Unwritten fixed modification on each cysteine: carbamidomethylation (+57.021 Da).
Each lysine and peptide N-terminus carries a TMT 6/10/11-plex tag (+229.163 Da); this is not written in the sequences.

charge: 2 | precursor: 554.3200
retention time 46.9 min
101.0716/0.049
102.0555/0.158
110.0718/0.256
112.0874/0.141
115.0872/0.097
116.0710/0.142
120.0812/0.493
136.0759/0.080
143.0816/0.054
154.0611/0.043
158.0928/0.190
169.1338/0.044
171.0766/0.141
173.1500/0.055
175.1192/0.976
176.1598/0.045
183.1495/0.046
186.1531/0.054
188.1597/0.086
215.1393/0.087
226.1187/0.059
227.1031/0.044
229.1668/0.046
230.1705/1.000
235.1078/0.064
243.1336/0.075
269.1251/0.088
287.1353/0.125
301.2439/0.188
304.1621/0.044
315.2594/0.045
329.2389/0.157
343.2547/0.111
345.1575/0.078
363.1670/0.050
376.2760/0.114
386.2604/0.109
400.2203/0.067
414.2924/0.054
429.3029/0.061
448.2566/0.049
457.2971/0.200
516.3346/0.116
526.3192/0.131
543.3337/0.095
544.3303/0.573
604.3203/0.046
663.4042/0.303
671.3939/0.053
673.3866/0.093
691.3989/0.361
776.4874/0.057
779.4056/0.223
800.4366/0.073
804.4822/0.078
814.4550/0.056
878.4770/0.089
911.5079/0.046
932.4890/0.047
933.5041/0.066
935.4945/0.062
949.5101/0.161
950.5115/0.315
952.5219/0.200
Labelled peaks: 175.12 -> y1 +R | 304.16 -> y2 +Q[Deamidated] | 779.41 -> y7 | 329.24 -> b1 +V | 386.26 -> b2 +G | 457.30 -> b3 +A | 544.33 -> b4 +S | 691.40 -> b5 +F | 804.48 -> b6 +L | 158.09 -> y1-NH3 | 287.14 -> y2-NH3 | 400.22 -> y3-NH3 | 526.32 -> b4-H2O | 673.39 -> b5-H2O | 301.24 -> a1 | 429.30 -> a3 | 516.33 -> a4 | 663.40 -> a5 | 776.49 -> a6 | 215.14 -> internal LQ[Deamidated]-CO | 235.11 -> internal SF | 243.13 -> internal LQ[Deamidated] | 363.17 -> internal GASF | 112.09 -> Imm-R-NH3 | 120.08 -> Imm-F | 230.17 -> tag ion
Interpretation: VGASFLQ[Deamidated]R
Estimated confidence: probable
Modifications: deamidation on Q7
Molecular formula: C47[13C]4H83N12[15N]O14
Theoretical neutral mass: 1106.6287 Da
Precursor error: -2.9 ppm
Matched intensity: 64%
Cleavages seen: 7 of 7
Neutral mass: 1106.625 Da

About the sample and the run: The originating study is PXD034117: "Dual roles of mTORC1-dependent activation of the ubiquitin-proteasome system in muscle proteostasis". Organism(s): Mus musculus. Conditions of this sample: material: skeletal muscle. Digested with trypsin. Analysis was carried out on Q Exactive HF.